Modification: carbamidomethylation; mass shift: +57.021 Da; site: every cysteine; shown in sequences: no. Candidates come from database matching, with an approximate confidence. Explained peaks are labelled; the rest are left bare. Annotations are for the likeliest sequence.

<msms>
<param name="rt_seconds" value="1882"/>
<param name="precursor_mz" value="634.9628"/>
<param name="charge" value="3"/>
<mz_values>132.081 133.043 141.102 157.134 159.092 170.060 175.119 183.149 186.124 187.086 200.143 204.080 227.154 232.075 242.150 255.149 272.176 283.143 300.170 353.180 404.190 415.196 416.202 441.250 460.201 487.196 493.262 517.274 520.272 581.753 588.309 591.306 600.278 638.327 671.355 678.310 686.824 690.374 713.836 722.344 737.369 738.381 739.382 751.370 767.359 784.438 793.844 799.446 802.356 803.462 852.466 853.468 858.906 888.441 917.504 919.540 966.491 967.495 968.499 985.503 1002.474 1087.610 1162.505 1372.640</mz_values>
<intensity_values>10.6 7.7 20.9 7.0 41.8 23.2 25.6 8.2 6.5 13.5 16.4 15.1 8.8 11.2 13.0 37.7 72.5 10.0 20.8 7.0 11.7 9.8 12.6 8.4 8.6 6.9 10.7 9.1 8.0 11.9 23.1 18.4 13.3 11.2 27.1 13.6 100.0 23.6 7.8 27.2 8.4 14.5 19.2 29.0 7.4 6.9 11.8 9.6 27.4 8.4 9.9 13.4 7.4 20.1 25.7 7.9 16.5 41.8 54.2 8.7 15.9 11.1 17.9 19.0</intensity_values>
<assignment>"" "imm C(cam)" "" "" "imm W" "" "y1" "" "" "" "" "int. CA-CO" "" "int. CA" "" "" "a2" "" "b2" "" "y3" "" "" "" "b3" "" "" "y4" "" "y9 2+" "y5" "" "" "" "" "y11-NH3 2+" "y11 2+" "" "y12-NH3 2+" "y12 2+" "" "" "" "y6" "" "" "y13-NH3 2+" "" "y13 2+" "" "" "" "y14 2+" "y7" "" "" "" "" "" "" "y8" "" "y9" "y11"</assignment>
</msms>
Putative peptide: WLCAPLCNHYAINDR
Match probability: 99%
Alternatives: none in contention
Mods: only the fixed ones | Error: +0.0 ppm | Intensity explained: 48% | Bond coverage: 12 of 14 | Source protein: DNA mismatch repair protein Msh6 (MSH6, P52701) | Neutral mass: 1901.867 Da | Residues whose order the peaks leave open: P5-L6, N13-D14

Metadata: The biological material was derived from Homo sapiens. Sample conditions: run type: fraction series; strain: Hep3B; material: cells; health: hepatocellular carcinoma; method: Q Exactive, data-dependent LC-MS/MS; fraction: fraction 14. Fragmentation | HCD.